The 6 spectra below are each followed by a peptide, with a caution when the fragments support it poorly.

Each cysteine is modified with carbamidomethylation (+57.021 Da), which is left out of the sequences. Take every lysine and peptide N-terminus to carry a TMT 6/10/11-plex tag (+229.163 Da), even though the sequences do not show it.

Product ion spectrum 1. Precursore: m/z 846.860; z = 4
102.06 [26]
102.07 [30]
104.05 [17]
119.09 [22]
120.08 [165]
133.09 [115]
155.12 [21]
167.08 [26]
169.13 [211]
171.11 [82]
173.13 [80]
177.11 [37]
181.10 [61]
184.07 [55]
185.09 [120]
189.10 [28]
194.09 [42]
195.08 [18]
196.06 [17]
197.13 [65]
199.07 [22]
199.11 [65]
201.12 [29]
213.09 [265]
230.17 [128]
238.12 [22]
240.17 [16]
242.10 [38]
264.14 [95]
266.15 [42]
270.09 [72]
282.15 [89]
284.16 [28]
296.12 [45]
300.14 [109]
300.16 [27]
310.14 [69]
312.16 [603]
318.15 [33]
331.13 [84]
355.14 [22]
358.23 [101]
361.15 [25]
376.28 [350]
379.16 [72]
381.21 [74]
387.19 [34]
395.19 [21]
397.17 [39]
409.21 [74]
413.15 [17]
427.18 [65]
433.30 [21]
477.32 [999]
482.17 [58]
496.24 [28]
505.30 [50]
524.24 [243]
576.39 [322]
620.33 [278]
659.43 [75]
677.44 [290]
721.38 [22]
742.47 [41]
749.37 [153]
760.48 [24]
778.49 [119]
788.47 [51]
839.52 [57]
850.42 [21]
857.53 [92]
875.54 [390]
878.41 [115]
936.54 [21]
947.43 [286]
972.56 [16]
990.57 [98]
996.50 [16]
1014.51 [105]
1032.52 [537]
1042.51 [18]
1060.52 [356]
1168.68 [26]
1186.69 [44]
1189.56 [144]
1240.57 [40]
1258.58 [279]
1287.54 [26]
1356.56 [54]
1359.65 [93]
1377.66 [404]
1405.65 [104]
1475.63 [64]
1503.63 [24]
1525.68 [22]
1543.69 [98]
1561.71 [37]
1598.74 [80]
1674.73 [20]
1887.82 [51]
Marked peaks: 477.32 -> y2; 312.16 -> internal DPV; 875.54 -> y6; 1060.52 -> b7-H3PO4; 376.28 -> y1; 576.39 -> y3; 677.44 -> y4; 947.43 -> b6-H3PO4; 620.33 -> b3; 213.09 -> internal PD; 524.24 -> internal PDPVD; 169.13 -> internal PV-CO; 120.08 -> immonium F; 749.37 -> b4; 1189.56 -> b8-H3PO4; 230.17 -> intact tag; 185.09 -> internal PD-CO; 778.49 -> y5; 878.41 -> b5; 358.23 -> b1; 990.57 -> y7; 857.53 -> y6-H2O; 282.15 -> internal PTT-H2O; 171.11 -> internal PT-CO; 173.13 -> internal TV-CO; 659.43 -> y4-H2O; 409.21 -> internal PDPV; 310.14 -> internal PDP; 199.11 -> internal PT; 427.18 -> internal DPVD; 197.13 -> internal PV; 181.10 -> internal PT-H2O; 1356.56 -> b9-H3PO4; 505.30 -> b2; 1186.69 -> y9; 201.12 -> internal TV; 300.16 -> internal PTT; 102.06 -> immonium E; 1287.54 -> b8; 1168.68 -> y9-H2O; 1503.63 -> b10-H3PO4; 760.48 -> y5-H2O; 721.38 -> a4; 850.42 -> a5; 104.05 -> immonium M; 972.56 -> y7-H2O
Best match: QFDEES[Phospho]LES[Phospho]FS[Phospho]SMPDPVDPTTVTK (50%); else QFDEES[Phospho]LES[Phospho]FSS[Phospho]MPDPVDPTTVTK (40%); else QFDEES[Phospho]LESFS[Phospho]S[Phospho]MPDPVDPTTVTK (10%)
Positional isomers that this scan does not fully resolve.

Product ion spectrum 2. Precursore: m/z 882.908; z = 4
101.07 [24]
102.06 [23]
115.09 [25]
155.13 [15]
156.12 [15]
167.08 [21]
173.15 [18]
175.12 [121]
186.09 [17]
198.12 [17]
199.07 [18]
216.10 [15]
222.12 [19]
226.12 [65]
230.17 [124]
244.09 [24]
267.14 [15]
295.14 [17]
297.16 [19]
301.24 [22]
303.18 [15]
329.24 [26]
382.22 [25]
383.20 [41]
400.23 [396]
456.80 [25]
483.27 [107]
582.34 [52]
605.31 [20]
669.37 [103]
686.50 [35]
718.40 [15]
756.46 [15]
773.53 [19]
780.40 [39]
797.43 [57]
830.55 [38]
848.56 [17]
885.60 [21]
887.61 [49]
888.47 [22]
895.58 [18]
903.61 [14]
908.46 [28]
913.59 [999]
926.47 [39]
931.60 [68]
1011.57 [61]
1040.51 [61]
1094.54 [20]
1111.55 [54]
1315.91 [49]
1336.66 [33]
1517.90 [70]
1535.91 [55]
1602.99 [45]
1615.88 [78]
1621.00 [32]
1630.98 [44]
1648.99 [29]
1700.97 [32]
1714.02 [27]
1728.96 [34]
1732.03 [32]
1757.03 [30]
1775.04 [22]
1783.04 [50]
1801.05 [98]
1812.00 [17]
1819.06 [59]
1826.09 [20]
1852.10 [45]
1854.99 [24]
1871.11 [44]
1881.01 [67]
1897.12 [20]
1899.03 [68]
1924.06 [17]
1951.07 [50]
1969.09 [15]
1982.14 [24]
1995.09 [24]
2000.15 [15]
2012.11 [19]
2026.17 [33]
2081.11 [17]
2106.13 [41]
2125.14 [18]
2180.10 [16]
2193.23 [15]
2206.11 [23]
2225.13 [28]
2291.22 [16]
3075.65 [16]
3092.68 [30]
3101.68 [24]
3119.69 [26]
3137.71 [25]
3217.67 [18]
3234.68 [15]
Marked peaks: 913.59 -> b5-H3PO4; 400.23 -> y3; 230.17 -> intact tag; 175.12 -> y1; 483.27 -> y4-H3PO4; 669.37 -> y6-H3PO4; 1615.88 -> b11-H2O; 226.12 -> internal PQ; 1011.57 -> b5; 1040.51 -> y9-H3PO4; 797.43 -> y7-H3PO4; 1535.91 -> b11-H3PO4; 1111.55 -> y10-H3PO4; 582.34 -> y5-H3PO4; 383.20 -> y3-NH3; 926.47 -> y8-H3PO4; 830.55 -> b4; 686.50 -> b2; 1728.96 -> b12-H2O; 1336.66 -> y12-H3PO4; 1648.99 -> b12-H3PO4; 329.24 -> b1; 382.22 -> y3-H2O; 101.07 -> immonium Q; 244.09 -> internal NE; 102.06 -> immonium E; 301.24 -> a1; 773.53 -> b3; 297.16 -> internal PQA; 186.09 -> internal QG; 198.12 -> internal PQ-CO; 303.18 -> y2; 216.10 -> internal QS
Best match: VKSGT[Phospho]PPRQGSIT[Phospho]S[Phospho]PQANEQSVT[Phospho]PQR (70%); else VKSGT[Phospho]PPRQGS[Phospho]ITS[Phospho]PQANEQSVT[Phospho]PQR (15%); else VKSGTPPRQGS[Phospho]IT[Phospho]S[Phospho]PQANEQSVT[Phospho]PQR (10%)
Positional isomers that this scan does not fully resolve.

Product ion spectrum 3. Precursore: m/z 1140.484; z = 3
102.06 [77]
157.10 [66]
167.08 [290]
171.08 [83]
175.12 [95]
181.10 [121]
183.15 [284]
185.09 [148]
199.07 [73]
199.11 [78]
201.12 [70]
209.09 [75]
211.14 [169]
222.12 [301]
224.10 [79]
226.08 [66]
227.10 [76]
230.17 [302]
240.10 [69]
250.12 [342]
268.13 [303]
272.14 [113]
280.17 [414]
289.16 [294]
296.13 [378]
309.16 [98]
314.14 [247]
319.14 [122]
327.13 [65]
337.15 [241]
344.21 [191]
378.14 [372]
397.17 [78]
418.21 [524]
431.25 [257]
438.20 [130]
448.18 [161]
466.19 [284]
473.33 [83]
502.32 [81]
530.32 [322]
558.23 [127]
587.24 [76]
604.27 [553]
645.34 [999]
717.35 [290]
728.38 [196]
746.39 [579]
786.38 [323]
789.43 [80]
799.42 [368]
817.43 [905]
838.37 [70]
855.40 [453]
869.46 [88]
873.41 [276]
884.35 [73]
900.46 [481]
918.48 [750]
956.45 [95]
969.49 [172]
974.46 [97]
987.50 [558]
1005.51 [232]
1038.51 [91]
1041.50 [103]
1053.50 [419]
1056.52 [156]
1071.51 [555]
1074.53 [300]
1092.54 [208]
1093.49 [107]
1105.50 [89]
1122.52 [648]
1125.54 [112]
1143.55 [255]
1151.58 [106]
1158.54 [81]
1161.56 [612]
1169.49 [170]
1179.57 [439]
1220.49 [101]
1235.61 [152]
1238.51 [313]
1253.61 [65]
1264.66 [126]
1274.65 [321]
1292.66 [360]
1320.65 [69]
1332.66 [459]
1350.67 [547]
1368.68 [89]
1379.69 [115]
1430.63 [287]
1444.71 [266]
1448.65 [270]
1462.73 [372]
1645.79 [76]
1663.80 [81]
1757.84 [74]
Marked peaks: 645.34 -> b4; 817.43 -> b6; 918.48 -> b7; 1161.56 -> b10-H2O; 746.39 -> b5; 987.50 -> b8-H2O; 1071.51 -> y10-H3PO4; 604.27 -> y5; 418.21 -> y3; 900.46 -> b7-H2O; 1179.57 -> b10; 296.13 -> internal PSE-H2O; 378.14 -> internal PLS[Phospho]; 1462.73 -> b13-H3PO4; 799.42 -> b6-H2O; 1292.66 -> b11; 786.38 -> y7-H3PO4; 530.32 -> b3; 1274.65 -> b11-H2O; 1238.51 -> y11-H3PO4; 230.17 -> intact tag; 1074.53 -> b9-H2O; 289.16 -> y2; 167.08 -> internal PS-H2O; 717.35 -> y6; 183.15 -> internal PL-CO; 873.41 -> y8-H3PO4; 1448.65 -> y13-H3PO4; 431.25 -> b2; 314.14 -> internal PSE; 1005.51 -> b8; 1092.54 -> b9; 728.38 -> b5-H2O; 344.21 -> b1; 1169.49 -> y10; 211.14 -> internal PL; 185.09 -> internal PS; 1264.66 -> a11; 181.10 -> internal PT-H2O; 1379.69 -> b12; 272.14 -> y2-NH3; 1151.58 -> a10; 974.46 -> y9-H3PO4; 502.32 -> a3; 789.43 -> a6; 199.11 -> internal PT; 102.06 -> immonium E; 227.10 -> internal EP; 587.24 -> y5-NH3; 209.09 -> internal EP-H2O; 884.35 -> y7; 201.12 -> internal SL; 157.10 -> internal PS-CO
Best match: NSVDTATSSSLST[Phospho]PSEPLS[Phospho]PTSS[Phospho]LGEERN (45%); else NSVDTATSSSLSTPS[Phospho]EPLS[Phospho]PTSS[Phospho]LGEERN (25%); else NSVDTATSSSLST[Phospho]PS[Phospho]EPLSPTSS[Phospho]LGEERN (20%)
Positional isomers that this scan does not fully resolve.

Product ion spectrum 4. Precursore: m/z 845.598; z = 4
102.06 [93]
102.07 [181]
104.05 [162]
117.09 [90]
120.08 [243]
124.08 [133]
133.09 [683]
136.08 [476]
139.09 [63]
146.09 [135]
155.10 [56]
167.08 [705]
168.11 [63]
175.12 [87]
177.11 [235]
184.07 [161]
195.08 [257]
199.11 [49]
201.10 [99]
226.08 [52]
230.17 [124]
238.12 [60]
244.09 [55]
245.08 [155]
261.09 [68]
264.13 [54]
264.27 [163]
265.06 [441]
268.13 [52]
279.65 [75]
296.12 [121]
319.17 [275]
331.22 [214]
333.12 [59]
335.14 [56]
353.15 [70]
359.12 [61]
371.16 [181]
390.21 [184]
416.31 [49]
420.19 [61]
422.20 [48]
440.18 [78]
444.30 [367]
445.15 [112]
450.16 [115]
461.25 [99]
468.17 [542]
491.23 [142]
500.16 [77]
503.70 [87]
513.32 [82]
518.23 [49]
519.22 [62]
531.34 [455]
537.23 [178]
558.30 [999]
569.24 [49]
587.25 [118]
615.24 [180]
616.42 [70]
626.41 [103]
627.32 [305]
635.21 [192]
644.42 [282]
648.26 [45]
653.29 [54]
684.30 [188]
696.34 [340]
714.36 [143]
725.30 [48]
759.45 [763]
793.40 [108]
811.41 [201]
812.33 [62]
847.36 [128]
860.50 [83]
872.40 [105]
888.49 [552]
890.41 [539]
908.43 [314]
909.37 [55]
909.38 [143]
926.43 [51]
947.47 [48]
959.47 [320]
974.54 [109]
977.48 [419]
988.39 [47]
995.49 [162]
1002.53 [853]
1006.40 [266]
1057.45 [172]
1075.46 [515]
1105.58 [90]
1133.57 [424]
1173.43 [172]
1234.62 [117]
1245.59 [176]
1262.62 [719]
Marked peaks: 558.30 -> y6; 1002.53 -> b7; 759.45 -> b5; 1262.62 -> b9; 888.49 -> b6; 1075.46 -> y11-H3PO4; 136.08 -> immonium Y; 531.34 -> b3; 265.06 -> internal PS[Phospho]; 1133.57 -> b8; 444.30 -> b2; 627.32 -> y7-H3PO4; 644.42 -> b4; 319.17 -> y3; 120.08 -> immonium F; 331.22 -> b1; 811.41 -> y9-H3PO4; 635.21 -> internal PS[Phospho]PTGD; 390.21 -> y4; 371.16 -> internal PTGD; 1245.59 -> b9-NH3; 1173.43 -> y11; 104.05 -> immonium M; 245.08 -> internal DE; 909.38 -> y9; 714.36 -> y8-H3PO4; 230.17 -> intact tag; 1234.62 -> a9; 974.54 -> a7; 626.41 -> b4-H2O; 461.25 -> y5; 102.06 -> immonium E; 1105.58 -> a8; 175.12 -> y1; 860.50 -> a6; 513.32 -> b3-H2O; 279.65 -> y6^2; 616.42 -> a4; 261.09 -> internal ME; 812.33 -> y8; 359.12 -> internal DEN; 244.09 -> internal EN; 226.08 -> internal EN-H2O; 416.31 -> a2; 518.23 -> internal PTGDF; 199.11 -> internal PT; 725.30 -> y7
Best match: TISIDENMEPS[Phospho]PTGDFYPS[Phospho]PSS[Phospho]PAAGSR (70%); else TISIDENMEPSPTGDFY[Phospho]PS[Phospho]PSS[Phospho]PAAGSR (10%); else TISIDENMEPSPT[Phospho]GDFYPS[Phospho]PSS[Phospho]PAAGSR (10%)
Positional isomers that this scan does not fully resolve.

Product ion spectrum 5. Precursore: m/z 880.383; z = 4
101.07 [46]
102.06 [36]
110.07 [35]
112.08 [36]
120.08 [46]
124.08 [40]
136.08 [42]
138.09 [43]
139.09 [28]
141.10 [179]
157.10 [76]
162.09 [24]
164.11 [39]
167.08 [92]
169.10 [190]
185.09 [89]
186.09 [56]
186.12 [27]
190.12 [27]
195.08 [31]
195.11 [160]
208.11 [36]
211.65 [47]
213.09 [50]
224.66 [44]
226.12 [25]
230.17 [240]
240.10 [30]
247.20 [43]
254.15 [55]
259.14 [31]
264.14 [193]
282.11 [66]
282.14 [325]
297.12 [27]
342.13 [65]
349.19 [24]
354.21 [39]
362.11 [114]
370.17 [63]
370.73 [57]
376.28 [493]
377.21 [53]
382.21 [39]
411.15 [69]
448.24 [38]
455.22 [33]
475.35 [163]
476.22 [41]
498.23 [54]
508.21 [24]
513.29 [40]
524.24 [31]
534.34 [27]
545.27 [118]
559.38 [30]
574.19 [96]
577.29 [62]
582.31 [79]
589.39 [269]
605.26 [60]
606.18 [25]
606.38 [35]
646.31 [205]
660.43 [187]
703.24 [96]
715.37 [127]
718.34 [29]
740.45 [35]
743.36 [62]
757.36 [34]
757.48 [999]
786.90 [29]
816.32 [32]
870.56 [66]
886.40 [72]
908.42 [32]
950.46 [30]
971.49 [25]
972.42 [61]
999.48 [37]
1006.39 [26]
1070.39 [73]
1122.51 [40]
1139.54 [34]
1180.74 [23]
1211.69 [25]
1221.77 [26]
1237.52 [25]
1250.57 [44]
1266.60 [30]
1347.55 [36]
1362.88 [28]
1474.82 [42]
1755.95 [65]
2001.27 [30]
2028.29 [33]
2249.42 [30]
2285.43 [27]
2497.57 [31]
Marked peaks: 757.48 -> y5; 376.28 -> y1; 589.39 -> y3; 230.17 -> intact tag; 646.31 -> b4-H3PO4; 660.43 -> y4; 475.35 -> y2; 362.11 -> internal PPS[Phospho]; 574.19 -> internal PPS[Phospho]PD; 703.24 -> internal PPS[Phospho]PDE; 1070.39 -> b7-H3PO4; 870.56 -> y6; 342.13 -> internal PDE; 1755.95 -> y15-H3PO4; 370.17 -> internal PSGQ; 743.36 -> b5-H3PO4; 577.29 -> b3; 370.73 -> y5-NH3^2; 498.23 -> internal PSGQQ; 377.21 -> b1; 101.07 -> immonium Q; 1250.57 -> y21-H2O^2; 1474.82 -> y12-H3PO4; 513.29 -> b3-CH4SO; 382.21 -> internal PANV; 448.24 -> b2; 102.06 -> immonium E; 740.45 -> y5-NH3; 455.22 -> internal PDEL; 786.90 -> y12^2; 1211.69 -> y9; 606.18 -> internal PS[Phospho]PDE
Best match: M[Oxidation]AES[Phospho]PCS[Phospho]PSGQQPPSPPS[Phospho]PDELPANVK (85%); else M[Oxidation]AES[Phospho]PCS[Phospho]PSGQQPPS[Phospho]PPSPDELPANVK (5%)
Positional isomers that this scan does not fully resolve.
PTMs: oxidation on M1, phosphorylation on S4, phosphorylation on S7 and phosphorylation on S18 | Calculated monoisotopic mass: 3517.4991 Da | Cleavages seen: 11 of 26 | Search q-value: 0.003

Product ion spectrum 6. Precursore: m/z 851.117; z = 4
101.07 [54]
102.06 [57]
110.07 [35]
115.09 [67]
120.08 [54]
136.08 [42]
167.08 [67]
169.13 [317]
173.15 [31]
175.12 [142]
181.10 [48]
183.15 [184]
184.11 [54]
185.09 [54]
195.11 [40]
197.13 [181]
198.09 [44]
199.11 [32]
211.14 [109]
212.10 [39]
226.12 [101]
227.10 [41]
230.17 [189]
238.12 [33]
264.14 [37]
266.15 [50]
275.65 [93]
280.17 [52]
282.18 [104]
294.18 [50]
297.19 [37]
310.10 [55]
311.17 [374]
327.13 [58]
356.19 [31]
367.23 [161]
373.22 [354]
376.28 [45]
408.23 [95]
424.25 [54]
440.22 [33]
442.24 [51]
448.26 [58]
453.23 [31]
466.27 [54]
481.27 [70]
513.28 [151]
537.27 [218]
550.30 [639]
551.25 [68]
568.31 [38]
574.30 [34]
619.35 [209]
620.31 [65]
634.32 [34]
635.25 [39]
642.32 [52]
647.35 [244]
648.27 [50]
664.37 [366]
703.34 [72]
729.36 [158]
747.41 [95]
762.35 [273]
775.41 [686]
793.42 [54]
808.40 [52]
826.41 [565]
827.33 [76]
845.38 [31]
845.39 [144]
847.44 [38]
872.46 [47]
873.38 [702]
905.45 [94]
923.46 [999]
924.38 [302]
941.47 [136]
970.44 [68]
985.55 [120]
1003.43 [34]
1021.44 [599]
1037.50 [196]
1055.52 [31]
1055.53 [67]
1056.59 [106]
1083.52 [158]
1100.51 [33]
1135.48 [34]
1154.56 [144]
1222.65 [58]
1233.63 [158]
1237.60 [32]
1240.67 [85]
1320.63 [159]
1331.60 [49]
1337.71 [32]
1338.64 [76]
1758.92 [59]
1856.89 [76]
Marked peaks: 923.46 -> y9-H3PO4; 873.38 -> b6; 775.41 -> b6-H3PO4; 550.30 -> b4-H3PO4; 1021.44 -> y9; 826.41 -> y8-H3PO4; 311.17 -> internal PVN; 373.22 -> y3; 169.13 -> internal PV-CO; 924.38 -> y8; 647.35 -> b5-H3PO4; 1037.50 -> y10-H3PO4; 230.17 -> intact tag; 183.15 -> internal PL-CO; 197.13 -> internal PV; 367.23 -> b1; 729.36 -> y7-H3PO4; 1233.63 -> y12-H3PO4; 1083.52 -> b8; 513.28 -> y5-H3PO4; 845.39 -> a6; 1154.56 -> b9; 175.12 -> y1; 985.55 -> b8-H3PO4; 211.14 -> internal PL; 1056.59 -> b9-H3PO4; 282.18 -> internal PLA; 226.12 -> internal PQ; 408.23 -> internal PVNP; 275.65 -> b4-H3PO4^2; 1338.64 -> b11-H3PO4; 827.33 -> y7; 481.27 -> b3; 970.44 -> b7; 1055.53 -> a8; 167.08 -> internal PS-H2O; 102.06 -> immonium E; 101.07 -> immonium Q; 424.25 -> b2; 184.11 -> internal NP-CO; 185.09 -> internal PS; 642.32 -> y6-H3PO4; 442.24 -> y4-H3PO4; 648.27 -> b4; 1331.60 -> y12; 181.10 -> internal PT-H2O; 872.46 -> b7-H3PO4; 227.10 -> internal EP; 195.11 -> internal PP; 635.25 -> internal PLS[Phospho]QE; 212.10 -> internal NP; 110.07 -> immonium H; 1135.48 -> y10; 1003.43 -> y9-H2O; 440.22 -> internal EPVN; 1237.60 -> b10-H2O; 199.11 -> internal PT; 356.19 -> y3-NH3
Best match: HGGS[Phospho]PQPLATT[Phospho]PLS[Phospho]QEPVNPPSEAS[Phospho]PTR (75%); else HGGS[Phospho]PQPLAT[Phospho]TPLS[Phospho]QEPVNPPSEAS[Phospho]PTR (20%); else HGGS[Phospho]PQPLAT[Phospho]T[Phospho]PLSQEPVNPPSEAS[Phospho]PTR (5%)
Positional isomers that this scan does not fully resolve.

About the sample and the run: The sample was taken from Homo sapiens. Protease for the digest: trypsin. The peptides were measured on Q Exactive HF-X. Note that fragments of known charge are reported as if singly charged.